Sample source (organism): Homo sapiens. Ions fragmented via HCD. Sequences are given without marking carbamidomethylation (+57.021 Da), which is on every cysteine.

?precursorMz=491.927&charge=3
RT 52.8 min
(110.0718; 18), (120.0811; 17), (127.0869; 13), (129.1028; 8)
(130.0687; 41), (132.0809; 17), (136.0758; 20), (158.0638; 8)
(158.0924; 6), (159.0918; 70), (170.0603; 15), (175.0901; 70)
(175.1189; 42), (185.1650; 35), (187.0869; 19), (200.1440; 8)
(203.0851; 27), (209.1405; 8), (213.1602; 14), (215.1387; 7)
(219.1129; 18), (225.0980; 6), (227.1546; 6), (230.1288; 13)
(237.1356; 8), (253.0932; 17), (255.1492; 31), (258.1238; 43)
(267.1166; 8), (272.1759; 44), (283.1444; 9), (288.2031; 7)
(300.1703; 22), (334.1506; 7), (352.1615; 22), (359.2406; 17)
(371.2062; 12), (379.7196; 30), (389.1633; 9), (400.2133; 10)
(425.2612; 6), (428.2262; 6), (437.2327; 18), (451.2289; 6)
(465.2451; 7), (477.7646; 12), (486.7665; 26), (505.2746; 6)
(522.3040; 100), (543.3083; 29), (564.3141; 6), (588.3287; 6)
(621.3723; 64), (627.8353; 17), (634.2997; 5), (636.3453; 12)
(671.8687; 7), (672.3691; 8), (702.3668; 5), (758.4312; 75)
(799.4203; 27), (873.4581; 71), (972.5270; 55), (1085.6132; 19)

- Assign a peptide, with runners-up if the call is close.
  MAWLVDHVYAIR
Probability: 99%

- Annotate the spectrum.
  {"110.0718": "immonium H", "136.0758": "immonium Y", "158.0924": "y1-NH3", "159.0918": "immonium W", "175.0901": "a2", "175.1189": "y1", "185.1650": "LV-CO internal", "203.0851": "b2", "209.1405": "HV-CO internal", "213.1602": "LV internal", "225.0980": "DH-CO internal", "230.1288": "AW-CO internal", "237.1356": "HV internal", "253.0932": "DH internal", "258.1238": "AW internal", "272.1759": "WL-CO internal", "288.2031": "y2", "300.1703": "WL internal", "352.1615": "VDH internal", "359.2406": "y3", "371.2062": "y6-NH3²⁺", "379.7196": "y6²⁺", "389.1633": "b3", "428.2262": "y7-H2O²⁺", "437.2327": "y7²⁺", "451.2289": "VDHV internal", "465.2451": "LVDH internal", "477.7646": "y8-H2O²⁺", "486.7665": "y8²⁺", "505.2746": "y4-NH3", "522.3040": "y4", "543.3083": "y9²⁺", "621.3723": "y5", "627.8353": "y10-NH3²⁺", "636.3453": "y10²⁺", "671.8687": "y11²⁺", "672.3691": "y11²⁺+i", "758.4312": "y6", "873.4581": "y7", "972.5270": "y8", "1085.6132": "y9"}

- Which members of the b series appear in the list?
  b2 and b3.

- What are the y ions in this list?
  y1, y2, y3, y4, y5, y6, y7, y8, y9, y10 and y11.

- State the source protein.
  Serine/threonine-protein phosphatase 2A 65 kDa regulatory subunit A alpha isoform (PPP2R1A, P30153), residues 448 to 459; it is shared, with other genes numbering 1.